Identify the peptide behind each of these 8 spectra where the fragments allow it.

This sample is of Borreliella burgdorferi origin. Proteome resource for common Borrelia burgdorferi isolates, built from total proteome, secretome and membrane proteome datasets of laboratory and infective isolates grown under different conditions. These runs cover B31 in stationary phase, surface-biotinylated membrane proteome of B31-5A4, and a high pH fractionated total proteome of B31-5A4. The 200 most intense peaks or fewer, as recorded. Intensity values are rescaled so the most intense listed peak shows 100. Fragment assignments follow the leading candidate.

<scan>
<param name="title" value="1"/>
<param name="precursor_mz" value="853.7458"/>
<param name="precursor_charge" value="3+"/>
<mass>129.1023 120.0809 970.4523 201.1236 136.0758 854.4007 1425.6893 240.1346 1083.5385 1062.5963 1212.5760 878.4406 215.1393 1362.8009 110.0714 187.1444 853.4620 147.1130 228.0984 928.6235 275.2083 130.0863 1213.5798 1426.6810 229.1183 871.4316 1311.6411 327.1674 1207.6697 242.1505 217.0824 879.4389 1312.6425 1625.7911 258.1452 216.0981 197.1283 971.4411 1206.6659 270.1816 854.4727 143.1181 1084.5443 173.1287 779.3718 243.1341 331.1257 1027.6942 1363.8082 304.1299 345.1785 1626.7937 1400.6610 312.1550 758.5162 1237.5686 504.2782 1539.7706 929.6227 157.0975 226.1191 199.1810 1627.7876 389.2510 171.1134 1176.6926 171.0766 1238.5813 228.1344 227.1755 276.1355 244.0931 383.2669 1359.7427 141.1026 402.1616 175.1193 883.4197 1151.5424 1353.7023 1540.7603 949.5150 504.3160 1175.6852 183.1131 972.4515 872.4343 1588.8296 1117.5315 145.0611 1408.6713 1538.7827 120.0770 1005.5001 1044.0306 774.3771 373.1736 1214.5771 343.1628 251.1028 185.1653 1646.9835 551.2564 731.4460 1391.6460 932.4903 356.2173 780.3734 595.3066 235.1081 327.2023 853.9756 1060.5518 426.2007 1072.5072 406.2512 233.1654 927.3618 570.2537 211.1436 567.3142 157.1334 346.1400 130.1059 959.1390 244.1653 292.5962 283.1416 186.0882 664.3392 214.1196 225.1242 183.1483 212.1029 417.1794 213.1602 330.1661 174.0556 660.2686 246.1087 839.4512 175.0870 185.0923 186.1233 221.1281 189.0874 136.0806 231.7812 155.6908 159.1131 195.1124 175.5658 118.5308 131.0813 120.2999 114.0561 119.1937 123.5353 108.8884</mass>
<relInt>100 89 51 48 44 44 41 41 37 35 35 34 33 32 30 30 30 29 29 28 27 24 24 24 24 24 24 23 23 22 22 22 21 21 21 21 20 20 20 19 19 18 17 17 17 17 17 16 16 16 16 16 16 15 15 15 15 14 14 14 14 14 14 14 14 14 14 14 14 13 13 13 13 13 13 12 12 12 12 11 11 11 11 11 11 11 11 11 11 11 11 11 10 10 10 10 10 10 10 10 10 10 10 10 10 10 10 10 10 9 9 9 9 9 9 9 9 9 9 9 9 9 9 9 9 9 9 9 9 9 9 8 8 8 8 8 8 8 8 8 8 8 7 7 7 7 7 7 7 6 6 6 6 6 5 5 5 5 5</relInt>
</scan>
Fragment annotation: 147.1130 (y1), 275.2083 (y2), 389.2510 (y3), 504.2782 (y4), 883.4197 (y7), 970.4523 (y8), 1083.5385 (y9), 1212.5760 (y10), 1311.6411 (y11), 1425.6893 (y12), 1538.7827 (y13), 1625.7911 (y14), 1151.5424 (y20^2), 129.1023 (y1-H2O), 130.0863 (y1-NH3), 779.3718 (y6-NH3), 1408.6713 (y12-NH3), 312.1550 (internal ISE-H2O), 327.2023 (internal LNV), 330.1661 (internal ISE), 331.1257 (internal SEN), 343.1628 (internal NVE), 402.1616 (internal SENA), 120.0809 (imm F), 136.0758 (imm Y), 130.1059 (y1-H2O M+1), 780.3734 (y6-NH3 M+1), 971.4411 (y8 M+1), 972.4515 (y8 M+2), 1084.5443 (y9 M+1), 1213.5798 (y10 M+1), 1214.5771 (y10 M+2), 1312.6425 (y11 M+1), 1426.6810 (y12 M+1), 1539.7706 (y13 M+1), 1540.7603 (y13 M+2), 1626.7937 (y14 M+1), 1627.7876 (y14 M+2)
Candidates: {"(+42.01)-TISENAFQSLNVEISSYEDNKK picked at isotope +1": 0.70, "(+42.01)-TISEN(+0.98)AFQSLNVEISSYEDNKK": 0.25}
The extra dalton could be deamidation or an isotope peak.

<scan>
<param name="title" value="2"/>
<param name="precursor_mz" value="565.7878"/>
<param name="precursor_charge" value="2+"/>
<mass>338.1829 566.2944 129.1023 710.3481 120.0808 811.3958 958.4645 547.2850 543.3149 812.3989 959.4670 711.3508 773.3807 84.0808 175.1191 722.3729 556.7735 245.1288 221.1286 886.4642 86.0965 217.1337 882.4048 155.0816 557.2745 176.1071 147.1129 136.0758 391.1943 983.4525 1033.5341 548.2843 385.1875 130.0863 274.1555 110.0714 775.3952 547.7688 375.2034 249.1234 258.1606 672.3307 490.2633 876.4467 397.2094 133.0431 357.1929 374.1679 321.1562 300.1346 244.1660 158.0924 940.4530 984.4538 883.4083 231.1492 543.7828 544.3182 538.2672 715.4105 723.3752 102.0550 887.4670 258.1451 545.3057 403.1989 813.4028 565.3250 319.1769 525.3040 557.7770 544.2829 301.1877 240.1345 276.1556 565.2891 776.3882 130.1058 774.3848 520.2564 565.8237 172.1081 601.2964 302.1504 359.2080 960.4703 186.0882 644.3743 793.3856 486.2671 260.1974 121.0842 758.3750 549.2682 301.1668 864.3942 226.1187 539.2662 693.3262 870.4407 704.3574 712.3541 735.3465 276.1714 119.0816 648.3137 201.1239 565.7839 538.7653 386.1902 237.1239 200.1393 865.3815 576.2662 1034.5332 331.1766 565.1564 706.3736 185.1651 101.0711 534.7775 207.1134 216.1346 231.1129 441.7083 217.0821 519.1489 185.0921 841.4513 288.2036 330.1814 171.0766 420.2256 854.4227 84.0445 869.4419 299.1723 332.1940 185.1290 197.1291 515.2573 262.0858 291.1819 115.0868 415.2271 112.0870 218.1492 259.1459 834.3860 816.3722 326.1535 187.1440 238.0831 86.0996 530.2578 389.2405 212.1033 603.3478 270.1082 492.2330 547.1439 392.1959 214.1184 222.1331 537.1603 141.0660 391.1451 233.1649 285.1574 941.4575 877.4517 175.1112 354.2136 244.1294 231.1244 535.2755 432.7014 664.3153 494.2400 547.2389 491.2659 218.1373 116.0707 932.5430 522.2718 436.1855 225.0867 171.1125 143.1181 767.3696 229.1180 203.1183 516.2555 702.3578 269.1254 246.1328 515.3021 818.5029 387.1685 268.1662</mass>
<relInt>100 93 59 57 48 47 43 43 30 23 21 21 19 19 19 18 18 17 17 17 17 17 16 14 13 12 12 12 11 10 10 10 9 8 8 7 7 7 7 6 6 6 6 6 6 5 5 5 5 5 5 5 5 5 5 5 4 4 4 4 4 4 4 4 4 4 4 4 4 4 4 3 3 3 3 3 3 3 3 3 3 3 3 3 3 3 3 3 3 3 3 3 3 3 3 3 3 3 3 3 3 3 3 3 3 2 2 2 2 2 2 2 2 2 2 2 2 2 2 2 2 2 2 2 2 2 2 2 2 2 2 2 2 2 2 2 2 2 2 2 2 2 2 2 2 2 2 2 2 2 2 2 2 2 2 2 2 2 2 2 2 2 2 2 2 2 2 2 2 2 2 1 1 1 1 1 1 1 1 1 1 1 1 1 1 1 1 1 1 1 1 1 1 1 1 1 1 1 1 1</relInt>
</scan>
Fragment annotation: nothing assigned
Candidates: no confident match

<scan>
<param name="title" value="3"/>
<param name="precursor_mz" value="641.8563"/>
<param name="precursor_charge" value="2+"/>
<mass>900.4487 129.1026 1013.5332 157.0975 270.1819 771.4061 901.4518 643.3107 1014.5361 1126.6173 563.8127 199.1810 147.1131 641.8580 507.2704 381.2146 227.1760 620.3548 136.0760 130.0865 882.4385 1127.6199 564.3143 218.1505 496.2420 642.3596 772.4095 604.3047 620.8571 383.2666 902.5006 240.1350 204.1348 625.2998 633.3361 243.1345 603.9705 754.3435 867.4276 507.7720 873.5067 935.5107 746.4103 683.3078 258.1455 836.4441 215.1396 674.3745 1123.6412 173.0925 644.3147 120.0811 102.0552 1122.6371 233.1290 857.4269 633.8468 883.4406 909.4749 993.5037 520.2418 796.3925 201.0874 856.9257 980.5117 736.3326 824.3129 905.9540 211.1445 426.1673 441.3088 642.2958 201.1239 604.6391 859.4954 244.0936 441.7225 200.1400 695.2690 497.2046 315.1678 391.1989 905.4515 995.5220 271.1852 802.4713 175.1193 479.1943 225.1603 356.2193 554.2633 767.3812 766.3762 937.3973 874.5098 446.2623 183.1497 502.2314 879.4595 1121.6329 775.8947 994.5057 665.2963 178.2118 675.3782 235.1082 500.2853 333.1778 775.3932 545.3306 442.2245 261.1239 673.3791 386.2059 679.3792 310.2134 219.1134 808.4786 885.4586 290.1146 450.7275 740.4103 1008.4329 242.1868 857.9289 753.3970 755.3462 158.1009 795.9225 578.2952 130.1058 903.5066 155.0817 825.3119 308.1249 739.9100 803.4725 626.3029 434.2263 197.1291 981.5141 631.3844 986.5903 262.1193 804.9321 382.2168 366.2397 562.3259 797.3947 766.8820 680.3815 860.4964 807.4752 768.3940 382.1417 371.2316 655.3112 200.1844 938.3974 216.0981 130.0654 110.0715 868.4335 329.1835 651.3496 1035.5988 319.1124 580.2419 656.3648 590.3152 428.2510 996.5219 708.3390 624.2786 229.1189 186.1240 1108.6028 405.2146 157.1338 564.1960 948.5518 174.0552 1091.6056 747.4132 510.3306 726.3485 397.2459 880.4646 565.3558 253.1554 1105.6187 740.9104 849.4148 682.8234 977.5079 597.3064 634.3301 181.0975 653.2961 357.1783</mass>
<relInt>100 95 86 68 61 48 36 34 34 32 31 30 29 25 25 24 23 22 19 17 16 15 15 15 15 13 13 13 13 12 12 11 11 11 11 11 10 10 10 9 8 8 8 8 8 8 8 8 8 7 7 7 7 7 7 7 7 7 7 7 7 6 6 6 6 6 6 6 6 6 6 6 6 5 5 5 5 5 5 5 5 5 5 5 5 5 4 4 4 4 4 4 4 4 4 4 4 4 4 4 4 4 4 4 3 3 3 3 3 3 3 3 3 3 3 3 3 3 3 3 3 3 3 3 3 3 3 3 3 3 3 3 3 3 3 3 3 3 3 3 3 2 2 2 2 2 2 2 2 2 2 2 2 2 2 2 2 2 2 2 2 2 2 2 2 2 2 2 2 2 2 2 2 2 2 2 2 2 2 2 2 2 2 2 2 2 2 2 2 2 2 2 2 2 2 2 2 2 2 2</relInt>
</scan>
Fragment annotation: 147.1131 (y1), 218.1505 (y2), 381.2146 (y3), 496.2420 (y4), 771.4061 (y6), 386.2059 (y6^2), 900.4487 (y7), 450.7275 (y7^2), 1013.5332 (y8), 507.2704 (y8^2), 1126.6173 (y9), 563.8127 (y9^2), 129.1026 (y1-H2O), 130.0865 (y1-NH3), 200.1400 (y2-H2O), 201.1239 (y2-NH3), 625.2998 (y5-H2O), 753.3970 (y6-H2O), 882.4385 (y7-H2O), 441.7225 (y7-H2O^2), 995.5220 (y8-H2O), 1108.6028 (y9-H2O), 356.2193 (internal LIE), 371.2316 (internal IEK), 391.1989 (internal KFD), 405.2146 (internal EKF), 426.1673 (internal FDY), 497.2046 (internal FDYA), 520.2418 (internal EKFD), 554.2633 (internal KFDY), 102.0552 (imm E), 120.0811 (imm F), 136.0760 (imm Y), 130.1058 (y1-H2O M+1), 382.2168 (y3 M+1), 442.2245 (y7-H2O^2 M+1), 507.7720 (y8^2 M+1), 564.3143 (y9^2 M+1), 626.3029 (y5-H2O M+1), 772.4095 (y6 M+1), 883.4406 (y7-H2O M+1), 901.4518 (y7 M+1), 996.5219 (y8-H2O M+1), 1014.5361 (y8 M+1), 1127.6199 (y9 M+1)
Candidates: {"(+42.01)-ILIEKFDYAK picked at isotope +1": 0.90}
Modifications: acetylation on the N-terminus | Intensity explained: 47%

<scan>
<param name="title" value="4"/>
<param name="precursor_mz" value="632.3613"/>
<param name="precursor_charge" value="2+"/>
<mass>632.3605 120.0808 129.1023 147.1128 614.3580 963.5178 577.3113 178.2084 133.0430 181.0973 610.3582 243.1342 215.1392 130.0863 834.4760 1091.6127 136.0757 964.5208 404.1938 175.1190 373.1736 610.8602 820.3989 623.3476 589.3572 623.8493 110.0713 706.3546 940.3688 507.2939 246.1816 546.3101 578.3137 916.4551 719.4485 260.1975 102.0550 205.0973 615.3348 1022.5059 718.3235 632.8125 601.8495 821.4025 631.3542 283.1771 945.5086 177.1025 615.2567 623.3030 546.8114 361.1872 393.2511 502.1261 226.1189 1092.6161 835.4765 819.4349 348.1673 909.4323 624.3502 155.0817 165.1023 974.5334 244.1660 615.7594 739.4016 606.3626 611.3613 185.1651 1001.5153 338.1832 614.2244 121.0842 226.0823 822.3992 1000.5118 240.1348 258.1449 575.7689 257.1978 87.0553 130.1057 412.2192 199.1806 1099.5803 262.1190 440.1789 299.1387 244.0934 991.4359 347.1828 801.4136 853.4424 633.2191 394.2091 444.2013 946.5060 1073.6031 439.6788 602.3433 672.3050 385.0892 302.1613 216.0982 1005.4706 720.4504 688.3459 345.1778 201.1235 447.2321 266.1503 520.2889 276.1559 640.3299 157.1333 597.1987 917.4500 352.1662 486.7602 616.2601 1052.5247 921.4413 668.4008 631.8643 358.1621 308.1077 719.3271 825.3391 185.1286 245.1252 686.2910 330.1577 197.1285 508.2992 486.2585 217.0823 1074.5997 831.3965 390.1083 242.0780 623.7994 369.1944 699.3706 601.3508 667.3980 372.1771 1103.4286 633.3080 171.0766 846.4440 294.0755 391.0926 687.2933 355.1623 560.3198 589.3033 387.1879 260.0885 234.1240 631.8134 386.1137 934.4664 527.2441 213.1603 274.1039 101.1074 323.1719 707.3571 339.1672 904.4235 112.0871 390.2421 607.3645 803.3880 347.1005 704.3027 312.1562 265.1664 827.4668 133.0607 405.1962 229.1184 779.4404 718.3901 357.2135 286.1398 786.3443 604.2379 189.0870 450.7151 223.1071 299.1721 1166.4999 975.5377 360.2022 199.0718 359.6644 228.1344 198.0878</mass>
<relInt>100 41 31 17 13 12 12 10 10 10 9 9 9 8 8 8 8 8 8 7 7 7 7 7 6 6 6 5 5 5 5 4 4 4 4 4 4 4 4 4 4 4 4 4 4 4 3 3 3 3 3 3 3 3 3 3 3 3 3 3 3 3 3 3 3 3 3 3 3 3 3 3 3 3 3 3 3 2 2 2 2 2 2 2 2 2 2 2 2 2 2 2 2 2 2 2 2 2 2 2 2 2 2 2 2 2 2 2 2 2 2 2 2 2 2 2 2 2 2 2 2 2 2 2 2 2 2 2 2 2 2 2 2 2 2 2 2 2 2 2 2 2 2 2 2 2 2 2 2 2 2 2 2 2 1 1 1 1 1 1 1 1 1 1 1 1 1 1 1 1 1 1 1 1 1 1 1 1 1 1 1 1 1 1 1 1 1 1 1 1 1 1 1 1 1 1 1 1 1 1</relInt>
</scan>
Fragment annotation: nothing assigned
Candidates: not identified

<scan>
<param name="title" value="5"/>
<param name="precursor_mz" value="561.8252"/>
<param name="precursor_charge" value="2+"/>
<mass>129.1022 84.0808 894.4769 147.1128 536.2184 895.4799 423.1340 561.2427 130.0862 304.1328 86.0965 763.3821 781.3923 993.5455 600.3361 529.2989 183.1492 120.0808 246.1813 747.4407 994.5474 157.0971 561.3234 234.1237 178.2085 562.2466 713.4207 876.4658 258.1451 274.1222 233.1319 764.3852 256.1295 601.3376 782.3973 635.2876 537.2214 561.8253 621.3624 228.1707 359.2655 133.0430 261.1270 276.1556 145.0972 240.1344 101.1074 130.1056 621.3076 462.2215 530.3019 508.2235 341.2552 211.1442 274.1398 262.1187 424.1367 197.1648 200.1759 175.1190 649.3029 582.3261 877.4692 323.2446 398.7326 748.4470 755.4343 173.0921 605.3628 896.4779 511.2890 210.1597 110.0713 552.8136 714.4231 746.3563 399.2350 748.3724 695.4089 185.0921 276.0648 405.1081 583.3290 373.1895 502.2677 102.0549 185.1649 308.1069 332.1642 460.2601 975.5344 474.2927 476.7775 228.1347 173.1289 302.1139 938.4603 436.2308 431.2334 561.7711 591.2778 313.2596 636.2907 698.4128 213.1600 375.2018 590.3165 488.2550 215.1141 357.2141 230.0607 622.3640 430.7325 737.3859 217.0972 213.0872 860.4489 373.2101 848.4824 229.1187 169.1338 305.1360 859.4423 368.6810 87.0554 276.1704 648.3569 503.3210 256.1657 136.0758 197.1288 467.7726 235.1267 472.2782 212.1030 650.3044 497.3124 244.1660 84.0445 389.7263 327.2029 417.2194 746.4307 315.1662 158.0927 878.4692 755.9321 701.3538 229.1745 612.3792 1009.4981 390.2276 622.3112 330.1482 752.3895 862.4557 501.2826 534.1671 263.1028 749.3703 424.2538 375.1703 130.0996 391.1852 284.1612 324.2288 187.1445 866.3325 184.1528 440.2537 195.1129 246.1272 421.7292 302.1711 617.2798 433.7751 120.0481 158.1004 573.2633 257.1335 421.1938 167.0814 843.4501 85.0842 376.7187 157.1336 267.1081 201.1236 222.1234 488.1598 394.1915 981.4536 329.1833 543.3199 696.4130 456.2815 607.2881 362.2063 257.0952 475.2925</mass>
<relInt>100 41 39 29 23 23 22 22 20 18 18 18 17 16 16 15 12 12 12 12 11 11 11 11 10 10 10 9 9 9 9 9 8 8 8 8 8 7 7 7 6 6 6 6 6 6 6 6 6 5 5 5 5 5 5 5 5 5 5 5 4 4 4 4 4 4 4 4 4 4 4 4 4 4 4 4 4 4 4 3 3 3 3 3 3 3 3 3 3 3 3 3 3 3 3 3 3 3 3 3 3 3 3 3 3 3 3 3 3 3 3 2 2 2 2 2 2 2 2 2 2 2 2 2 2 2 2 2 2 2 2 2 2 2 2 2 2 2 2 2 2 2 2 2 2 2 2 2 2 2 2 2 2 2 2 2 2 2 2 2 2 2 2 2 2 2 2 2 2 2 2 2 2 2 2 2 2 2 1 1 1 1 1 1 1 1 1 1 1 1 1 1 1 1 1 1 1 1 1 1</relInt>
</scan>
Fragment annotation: 147.1128 (y1), 246.1813 (y2), 359.2655 (y3), 474.2927 (y4), 621.3624 (y5), 781.3923 (y6), 894.4769 (y7), 993.5455 (y8), 228.1707 (b2), 341.2552 (b3), 501.2826 (b4), 648.3569 (b5), 763.3821 (b6), 876.4658 (b7), 975.5344 (b8), 129.1022 (y1-H2O), 130.0862 (y1-NH3), 456.2815 (y4-H2O), 210.1597 (b2-H2O), 211.1442 (b2-NH3), 323.2446 (b3-H2O), 324.2288 (b3-NH3), 746.3563 (b6-NH3), 373.1895 (b6-H2O^2), 859.4423 (b7-NH3), 101.1074 (a1), 200.1759 (a2), 313.2596 (a3), 848.4824 (a7), 552.8136 (p-NH3^2), 561.3234 (p^2), 421.1938 (internal IC(+57.02)F), 423.1340 (internal C(+57.02)FD), 536.2184 (internal IC(+57.02)FD), 84.0808 (imm K-NH3), 86.0965 (imm L/I), 120.0808 (imm F), 133.0430 (imm C(cam)), 85.0842 (imm K-NH3 M+1), 130.1056 (y1-H2O M+1), 229.1745 (b2 M+1), 424.1367 (internal C(+57.02)FD M+1), 475.2925 (y4 M+1), 537.2214 (internal IC(+57.02)FD M+1), 561.8253 (p^2 M+1), 622.3640 (y5 M+1), 764.3852 (b6 M+1), 782.3973 (y6 M+1), 860.4489 (b7-NH3 M+1), 877.4692 (b7 M+1), 878.4692 (b7 M+2), 895.4799 (y7 M+1), 896.4779 (y7 M+2), 994.5474 (y8 M+1)
Candidates: {"KVIC(+57.02)FDIVK picked at isotope +1": 0.99}
Modifications: carbamidomethylation on C4 | Intensity explained: 52%

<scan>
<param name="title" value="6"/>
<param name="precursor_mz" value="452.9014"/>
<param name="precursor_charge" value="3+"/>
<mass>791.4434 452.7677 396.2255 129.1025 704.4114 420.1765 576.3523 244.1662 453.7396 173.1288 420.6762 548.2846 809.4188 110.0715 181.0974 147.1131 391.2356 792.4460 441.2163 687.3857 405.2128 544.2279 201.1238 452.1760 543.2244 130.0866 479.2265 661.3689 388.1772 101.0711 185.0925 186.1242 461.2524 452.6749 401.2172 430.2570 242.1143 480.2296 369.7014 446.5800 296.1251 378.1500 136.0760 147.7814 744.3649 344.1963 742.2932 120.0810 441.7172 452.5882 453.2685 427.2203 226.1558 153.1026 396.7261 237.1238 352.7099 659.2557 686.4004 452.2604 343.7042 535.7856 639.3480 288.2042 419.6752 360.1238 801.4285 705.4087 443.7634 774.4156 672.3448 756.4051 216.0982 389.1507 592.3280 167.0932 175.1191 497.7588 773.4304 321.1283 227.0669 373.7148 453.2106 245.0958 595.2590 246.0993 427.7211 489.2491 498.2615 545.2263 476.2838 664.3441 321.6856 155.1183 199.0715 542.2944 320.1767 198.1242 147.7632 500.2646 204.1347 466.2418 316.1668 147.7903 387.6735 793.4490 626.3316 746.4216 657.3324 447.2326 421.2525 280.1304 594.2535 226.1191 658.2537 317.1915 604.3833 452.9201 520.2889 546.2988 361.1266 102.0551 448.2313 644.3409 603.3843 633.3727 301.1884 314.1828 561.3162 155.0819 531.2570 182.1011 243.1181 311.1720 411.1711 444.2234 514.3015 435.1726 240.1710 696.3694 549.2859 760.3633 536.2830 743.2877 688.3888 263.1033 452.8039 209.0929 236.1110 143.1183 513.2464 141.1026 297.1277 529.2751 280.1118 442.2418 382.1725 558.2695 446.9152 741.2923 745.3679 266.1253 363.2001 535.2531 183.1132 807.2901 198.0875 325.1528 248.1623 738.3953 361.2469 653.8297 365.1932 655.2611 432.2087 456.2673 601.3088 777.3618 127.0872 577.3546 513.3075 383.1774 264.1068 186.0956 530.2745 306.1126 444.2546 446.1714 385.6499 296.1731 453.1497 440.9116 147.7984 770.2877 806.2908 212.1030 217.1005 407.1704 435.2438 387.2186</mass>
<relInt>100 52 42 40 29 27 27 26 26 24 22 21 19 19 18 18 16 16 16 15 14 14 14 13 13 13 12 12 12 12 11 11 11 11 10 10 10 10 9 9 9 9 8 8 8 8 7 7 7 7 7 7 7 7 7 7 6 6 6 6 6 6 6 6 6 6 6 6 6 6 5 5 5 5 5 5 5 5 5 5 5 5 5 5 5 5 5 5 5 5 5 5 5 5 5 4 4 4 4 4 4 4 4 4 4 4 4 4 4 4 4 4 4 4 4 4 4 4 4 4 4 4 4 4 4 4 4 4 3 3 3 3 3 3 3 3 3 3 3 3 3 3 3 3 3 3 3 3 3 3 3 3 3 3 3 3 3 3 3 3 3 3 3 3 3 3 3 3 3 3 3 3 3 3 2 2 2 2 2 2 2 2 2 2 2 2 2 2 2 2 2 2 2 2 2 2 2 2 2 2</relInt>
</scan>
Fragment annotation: nothing assigned
Candidates: no confident match

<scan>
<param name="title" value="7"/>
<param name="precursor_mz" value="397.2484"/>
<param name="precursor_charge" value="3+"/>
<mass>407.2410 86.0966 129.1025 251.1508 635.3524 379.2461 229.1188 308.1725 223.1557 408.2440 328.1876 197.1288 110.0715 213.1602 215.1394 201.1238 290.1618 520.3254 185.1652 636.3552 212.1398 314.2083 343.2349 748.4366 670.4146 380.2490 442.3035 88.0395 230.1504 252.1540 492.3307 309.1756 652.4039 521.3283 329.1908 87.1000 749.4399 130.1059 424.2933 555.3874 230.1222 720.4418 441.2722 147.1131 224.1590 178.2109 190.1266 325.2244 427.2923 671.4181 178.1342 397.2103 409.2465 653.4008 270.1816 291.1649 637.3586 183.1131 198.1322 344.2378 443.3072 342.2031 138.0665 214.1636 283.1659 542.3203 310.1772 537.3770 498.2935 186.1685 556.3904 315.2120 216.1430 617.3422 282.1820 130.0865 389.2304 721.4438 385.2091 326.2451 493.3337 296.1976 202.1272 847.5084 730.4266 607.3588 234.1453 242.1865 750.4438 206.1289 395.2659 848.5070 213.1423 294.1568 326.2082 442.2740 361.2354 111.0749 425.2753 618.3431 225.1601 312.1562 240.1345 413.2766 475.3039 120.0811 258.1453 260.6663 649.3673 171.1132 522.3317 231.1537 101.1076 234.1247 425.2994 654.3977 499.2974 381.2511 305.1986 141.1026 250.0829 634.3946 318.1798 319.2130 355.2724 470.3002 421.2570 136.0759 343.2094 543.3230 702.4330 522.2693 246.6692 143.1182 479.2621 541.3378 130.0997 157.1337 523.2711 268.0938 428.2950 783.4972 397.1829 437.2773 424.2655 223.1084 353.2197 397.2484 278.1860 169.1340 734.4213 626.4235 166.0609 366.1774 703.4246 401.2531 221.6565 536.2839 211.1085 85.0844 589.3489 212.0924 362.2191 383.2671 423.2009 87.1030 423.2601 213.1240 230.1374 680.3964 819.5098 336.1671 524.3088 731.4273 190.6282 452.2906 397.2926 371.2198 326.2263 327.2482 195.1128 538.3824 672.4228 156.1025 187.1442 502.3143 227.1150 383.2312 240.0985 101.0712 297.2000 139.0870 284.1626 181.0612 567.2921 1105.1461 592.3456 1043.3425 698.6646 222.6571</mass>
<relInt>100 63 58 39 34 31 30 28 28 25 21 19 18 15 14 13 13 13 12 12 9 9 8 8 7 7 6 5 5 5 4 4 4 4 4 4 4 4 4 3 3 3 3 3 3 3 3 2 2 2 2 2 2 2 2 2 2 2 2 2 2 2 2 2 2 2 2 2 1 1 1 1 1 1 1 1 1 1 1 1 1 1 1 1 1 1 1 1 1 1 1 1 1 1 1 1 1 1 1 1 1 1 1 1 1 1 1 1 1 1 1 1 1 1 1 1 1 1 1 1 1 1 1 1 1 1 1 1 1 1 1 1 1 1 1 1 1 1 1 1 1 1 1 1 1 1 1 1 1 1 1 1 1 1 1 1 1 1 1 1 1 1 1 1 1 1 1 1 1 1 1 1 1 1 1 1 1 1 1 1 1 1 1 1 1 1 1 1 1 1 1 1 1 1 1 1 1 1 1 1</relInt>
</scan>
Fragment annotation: 147.1131 (y1), 318.1798 (y5^2), 201.1238 (b2), 314.2083 (b3), 427.2923 (b4), 555.3874 (b5), 670.4146 (b6), 783.4972 (b7), 129.1025 (y1-H2O), 130.0865 (y1-NH3), 230.1504 (y2-CH4SO), 343.2349 (y3-CH4SO), 502.3143 (y4-H2O), 183.1131 (b2-H2O), 296.1976 (b3-H2O), 537.3770 (b5-H2O), 652.4039 (b6-H2O), 397.2484 (p^3), 342.2031 (internal N(+0.98)LL), 355.2724 (internal LIK), 470.3002 (internal LIKN(+0.98)), 86.0966 (imm L/I), 101.1076 (imm K), 87.1000 (imm L/I M+1), 130.1059 (y1-H2O M+1), 202.1272 (b2 M+1), 231.1537 (y2-CH4SO M+1), 297.2000 (b3-H2O M+1), 315.2120 (b3 M+1), 343.2094 (internal N(+0.98)LL M+1), 344.2378 (y3-CH4SO M+1), 428.2950 (b4 M+1), 538.3824 (b5-H2O M+1), 556.3904 (b5 M+1), 653.4008 (b6-H2O M+1), 654.3977 (b6-H2O M+2), 671.4181 (b6 M+1), 672.4228 (b6 M+2)
Candidates: {"VTLIKN(+0.98)LLM(+15.99)K": 0.90}
Modifications: deamidation on N6 and oxidation on M9 | Intensity explained: 25%

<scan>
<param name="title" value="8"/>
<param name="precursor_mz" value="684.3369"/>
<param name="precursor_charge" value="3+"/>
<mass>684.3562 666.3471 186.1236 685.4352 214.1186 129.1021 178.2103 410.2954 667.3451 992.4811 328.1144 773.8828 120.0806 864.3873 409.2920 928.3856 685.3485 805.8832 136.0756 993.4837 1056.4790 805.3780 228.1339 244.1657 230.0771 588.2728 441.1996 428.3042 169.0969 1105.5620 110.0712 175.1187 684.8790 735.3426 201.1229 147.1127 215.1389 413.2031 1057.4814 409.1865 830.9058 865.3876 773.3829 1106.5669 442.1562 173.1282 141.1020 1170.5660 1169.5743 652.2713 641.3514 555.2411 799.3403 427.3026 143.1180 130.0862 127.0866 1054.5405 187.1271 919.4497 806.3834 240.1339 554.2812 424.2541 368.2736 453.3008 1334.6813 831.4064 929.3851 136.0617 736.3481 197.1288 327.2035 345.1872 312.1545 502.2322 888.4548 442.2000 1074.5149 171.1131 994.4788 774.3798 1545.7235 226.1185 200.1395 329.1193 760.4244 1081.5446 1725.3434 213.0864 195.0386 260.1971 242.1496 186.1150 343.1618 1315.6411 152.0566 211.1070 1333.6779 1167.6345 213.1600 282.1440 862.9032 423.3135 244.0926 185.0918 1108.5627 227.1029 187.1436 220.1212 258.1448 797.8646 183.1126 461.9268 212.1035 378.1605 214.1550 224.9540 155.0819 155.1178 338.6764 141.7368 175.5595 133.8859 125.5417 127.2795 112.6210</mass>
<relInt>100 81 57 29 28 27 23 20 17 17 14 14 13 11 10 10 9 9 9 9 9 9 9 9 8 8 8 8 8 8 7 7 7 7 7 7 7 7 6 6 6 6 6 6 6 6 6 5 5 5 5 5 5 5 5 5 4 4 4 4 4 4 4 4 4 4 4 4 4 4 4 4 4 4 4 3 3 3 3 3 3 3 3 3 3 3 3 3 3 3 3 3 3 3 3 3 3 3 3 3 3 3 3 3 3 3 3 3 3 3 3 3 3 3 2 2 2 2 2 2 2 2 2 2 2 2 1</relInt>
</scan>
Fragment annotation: 175.1187 (y1), 409.1865 (y3), 652.2713 (y6), 799.3403 (y7), 928.3856 (y8), 1056.4790 (y9), 805.3780 (y14^2), 214.1186 (b2), 327.2035 (b3), 345.1872 (y3-CH4SO), 588.2728 (y6-CH4SO), 735.3426 (y7-CH4SO), 864.3873 (y8-CH4SO), 992.4811 (y9-CH4SO), 1105.5620 (y10-CH4SO), 1333.6779 (y12-CH4SO), 773.3829 (y14-CH4SO^2), 186.1236 (a2), 244.0926 (internal GAD), 328.1144 (internal PDD), 424.2541 (internal VINP), 441.1996 (internal PDDI), 442.1562 (internal NPDD), 554.2812 (internal PDDII), 120.0806 (imm F), 187.1271 (a2 M+1), 329.1193 (internal PDD M+1), 442.2000 (internal PDDI M+1), 736.3481 (y7-CH4SO M+1), 773.8828 (y14-CH4SO^2 M+1), 774.3798 (y14-CH4SO^2 M+2), 805.8832 (y14^2 M+1), 806.3834 (y14^2 M+2), 865.3876 (y8-CH4SO M+1), 929.3851 (y8 M+1), 993.4837 (y9-CH4SO M+1), 994.4788 (y9-CH4SO M+2), 1057.4814 (y9 M+1), 1106.5669 (y10-CH4SO M+1), 1334.6813 (y12-CH4SO M+1)
Candidates: {"NVINPDDIIKEFGADSM(+15.99)R picked at isotope +1": 0.90, "NVIN(+0.98)PDDIIKEFGADSM(+15.99)R": 0.05}
The extra dalton could be deamidation or an isotope peak.
Modifications: oxidation on M17 | Intensity explained: 35%